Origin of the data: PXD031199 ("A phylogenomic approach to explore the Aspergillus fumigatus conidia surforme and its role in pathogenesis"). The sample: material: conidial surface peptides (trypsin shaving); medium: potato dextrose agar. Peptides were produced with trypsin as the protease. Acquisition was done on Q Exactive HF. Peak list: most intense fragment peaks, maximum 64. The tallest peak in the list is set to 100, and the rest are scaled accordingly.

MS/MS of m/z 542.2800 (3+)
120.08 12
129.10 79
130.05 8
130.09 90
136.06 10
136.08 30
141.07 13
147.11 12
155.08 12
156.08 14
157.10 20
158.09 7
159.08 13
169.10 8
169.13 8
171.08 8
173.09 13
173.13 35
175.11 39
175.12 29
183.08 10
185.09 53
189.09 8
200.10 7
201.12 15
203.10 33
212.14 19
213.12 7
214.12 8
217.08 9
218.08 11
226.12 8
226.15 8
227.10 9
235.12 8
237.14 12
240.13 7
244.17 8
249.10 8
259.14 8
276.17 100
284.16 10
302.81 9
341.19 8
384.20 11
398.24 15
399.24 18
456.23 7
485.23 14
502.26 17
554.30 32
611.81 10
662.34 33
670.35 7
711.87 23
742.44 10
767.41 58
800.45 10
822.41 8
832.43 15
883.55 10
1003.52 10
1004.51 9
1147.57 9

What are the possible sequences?
TTVTDSPRPPAPETR
Assignment confidence: 99%
Runners-up: none

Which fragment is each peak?
276.17 (y2), 767.41 (y7), 185.09 (b2-H2O), 175.11 (a2), 173.13 (internal TV-CO), 203.10 (b2), 662.34 (y12^2), 554.30 (y10^2), 175.12 (y1), 711.87 (y13^2), 502.26 (y4), 201.12 (internal TV), 485.23 (y4-NH3), 384.20 (y7^2), 611.81 (y11^2), 284.16 (b3-H2O), 1003.52 (y9-NH3), 227.10 (internal PE), 217.08 (internal TD), 189.09 (internal TD-CO), 259.14 (y2-NH3), 169.10 (internal PA), 670.35 (y6), 158.09 (y1-NH3)

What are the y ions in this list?
y1, y2, y4, y6, y7, y10, y11, y12 and y13.